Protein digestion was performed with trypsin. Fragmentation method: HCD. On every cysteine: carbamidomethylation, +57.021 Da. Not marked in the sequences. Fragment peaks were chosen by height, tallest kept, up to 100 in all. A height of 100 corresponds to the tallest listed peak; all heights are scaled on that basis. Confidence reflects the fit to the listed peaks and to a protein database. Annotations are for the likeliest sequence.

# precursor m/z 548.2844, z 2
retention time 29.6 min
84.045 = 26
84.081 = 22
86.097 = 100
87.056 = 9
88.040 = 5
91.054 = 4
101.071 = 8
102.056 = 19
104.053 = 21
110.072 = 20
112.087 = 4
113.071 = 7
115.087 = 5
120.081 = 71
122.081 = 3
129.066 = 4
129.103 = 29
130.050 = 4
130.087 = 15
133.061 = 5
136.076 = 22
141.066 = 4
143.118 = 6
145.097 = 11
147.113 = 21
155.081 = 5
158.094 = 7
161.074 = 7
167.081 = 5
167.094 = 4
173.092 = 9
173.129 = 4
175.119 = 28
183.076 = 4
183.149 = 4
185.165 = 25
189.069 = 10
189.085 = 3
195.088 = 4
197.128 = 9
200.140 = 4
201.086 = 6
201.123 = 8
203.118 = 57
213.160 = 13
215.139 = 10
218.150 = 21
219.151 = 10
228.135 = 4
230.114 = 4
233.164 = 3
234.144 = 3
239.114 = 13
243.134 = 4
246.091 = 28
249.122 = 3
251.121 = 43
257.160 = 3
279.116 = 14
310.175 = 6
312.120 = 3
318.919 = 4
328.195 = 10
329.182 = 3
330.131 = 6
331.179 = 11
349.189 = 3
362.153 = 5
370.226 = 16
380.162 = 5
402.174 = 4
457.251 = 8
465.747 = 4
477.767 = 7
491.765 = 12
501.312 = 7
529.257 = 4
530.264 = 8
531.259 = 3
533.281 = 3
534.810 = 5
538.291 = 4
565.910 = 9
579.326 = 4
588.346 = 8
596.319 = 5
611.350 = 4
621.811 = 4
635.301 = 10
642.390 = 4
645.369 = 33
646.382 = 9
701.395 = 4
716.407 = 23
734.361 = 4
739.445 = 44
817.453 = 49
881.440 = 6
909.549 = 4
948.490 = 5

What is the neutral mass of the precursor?
In daltons, 1094.554, from (m/z − 1.00728) × 2.

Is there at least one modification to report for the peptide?
No reportable modification.

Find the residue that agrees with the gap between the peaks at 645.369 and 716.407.
The peaks are 71.038 apart, matching alanine (A) with residue mass 71.037.

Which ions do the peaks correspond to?
y1 (175.12), y5 (501.31), y6 (588.35), y7 (645.37), y8 (716.41), y9 (817.45), y10 (948.49), b2 (279.12), b3 (380.16), y1-NH3 (158.09), y2-NH3 (257.16), y10-H2O²⁺ (465.75), b3-H2O (362.15), a2 (251.12), internal-GGI (228.14), internal-TAG (230.11), Imm-L/I (86.10), Imm-M (104.05), Imm-R-NH3 (112.09), Imm-F (120.08)

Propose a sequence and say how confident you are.
FMTAGSGGIVR, probability 99%